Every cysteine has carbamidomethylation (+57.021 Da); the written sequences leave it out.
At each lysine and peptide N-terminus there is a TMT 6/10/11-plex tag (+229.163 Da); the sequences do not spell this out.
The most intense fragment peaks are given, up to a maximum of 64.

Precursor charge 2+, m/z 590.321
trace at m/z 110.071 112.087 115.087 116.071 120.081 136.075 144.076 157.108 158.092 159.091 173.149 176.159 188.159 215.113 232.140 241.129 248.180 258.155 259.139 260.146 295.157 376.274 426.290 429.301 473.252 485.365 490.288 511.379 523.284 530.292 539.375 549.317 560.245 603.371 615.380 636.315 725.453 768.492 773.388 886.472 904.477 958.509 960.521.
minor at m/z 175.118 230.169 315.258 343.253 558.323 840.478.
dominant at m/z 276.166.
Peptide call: LM[Oxidation]IWDTR
How sure: 0.85
Next best: IM[Oxidation]IWDTR, 0.10
PTMs: oxidation on M2
Matched intensity: 80%
Bond coverage: 5 of 6
Measured neutral mass: 1178.627 Da
Order not shown by the fragments: W4-D5
Peaks accounted for for the leading candidate: 175.118 is y1 | 276.166 is y2 | 343.253 is b1 | 490.288 is b2 | 603.371 is b3 | 904.477 is b5 | 157.108 is y1-H2O | 158.092 is y1-NH3 | 258.155 is y2-H2O | 259.139 is y2-NH3 | 560.245 is y4-NH3 | 773.388 is y6-CH4SO | 426.290 is b2-CH4SO | 539.375 is b3-CH4SO | 725.453 is b4-CH4SO | 840.478 is b5-CH4SO | 886.472 is b5-H2O | 315.258 is a1 | 558.323 is precursor-CH4SO^2 | 112.087 is imm R-NH3 | 159.091 is imm W | 230.169 is intact tag

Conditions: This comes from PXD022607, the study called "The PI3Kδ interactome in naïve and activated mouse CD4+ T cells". Taxon: Mus musculus. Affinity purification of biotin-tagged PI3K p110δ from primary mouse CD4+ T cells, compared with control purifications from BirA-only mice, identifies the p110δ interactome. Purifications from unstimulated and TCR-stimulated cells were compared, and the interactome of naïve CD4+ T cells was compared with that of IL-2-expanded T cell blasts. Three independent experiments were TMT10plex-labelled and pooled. Sample conditions: material: CD4+ T cell blasts; extract: streptavidin affinity purification; mixed: p110δ-AviTag vs control pull-down, unstimulated vs TCR-stimulated. Peptides were generated by digestion with trypsin. The instrument was Q Exactive Plus, and the fragmentation method was HCD.